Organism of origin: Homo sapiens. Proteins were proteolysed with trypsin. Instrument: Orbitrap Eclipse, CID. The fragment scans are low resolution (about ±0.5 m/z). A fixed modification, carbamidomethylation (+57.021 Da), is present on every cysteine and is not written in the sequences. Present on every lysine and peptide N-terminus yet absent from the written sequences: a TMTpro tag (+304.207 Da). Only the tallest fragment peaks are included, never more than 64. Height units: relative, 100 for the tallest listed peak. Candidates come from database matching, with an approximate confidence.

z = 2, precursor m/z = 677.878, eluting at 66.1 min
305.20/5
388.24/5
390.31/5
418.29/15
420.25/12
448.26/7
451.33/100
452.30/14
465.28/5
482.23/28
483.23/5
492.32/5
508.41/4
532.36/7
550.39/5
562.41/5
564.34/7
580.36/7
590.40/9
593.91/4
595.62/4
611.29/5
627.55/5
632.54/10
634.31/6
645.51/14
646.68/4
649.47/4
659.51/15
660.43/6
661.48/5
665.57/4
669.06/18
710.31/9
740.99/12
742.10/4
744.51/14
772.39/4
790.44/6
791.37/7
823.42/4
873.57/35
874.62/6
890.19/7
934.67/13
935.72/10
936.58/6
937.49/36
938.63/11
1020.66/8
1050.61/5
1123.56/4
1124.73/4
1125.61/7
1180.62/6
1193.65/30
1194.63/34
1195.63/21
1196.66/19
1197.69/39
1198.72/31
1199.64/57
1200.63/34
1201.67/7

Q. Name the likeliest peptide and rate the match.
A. INLVEFCR
Confidence in the match: very high
Other contenders: nothing close

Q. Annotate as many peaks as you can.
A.
| m/z | ion |
|---|---|
| 390.31 | a1+ |
| 418.29 | b1+ |
| 465.28 | y3-NH3+ |
| 482.23 | y3+ |
| 483.23 | y3+ isotope |
| 532.36 | b2+ |
| 611.29 | y4+ |
| 627.55 | b3-H2O+ |
| 645.51 | b3+ |
| 646.68 | b3+ isotope |
| 669.06 | parent-H2O++ |
| 710.31 | y5+ |
| 744.51 | b4+ |
| 823.42 | y6+ |
| 873.57 | b5+ |
| 874.62 | b5+ isotope |
| 937.49 | y7+ |
| 938.63 | y7+ isotope |
| 1020.66 | b6+ |
| 1180.62 | b7+ |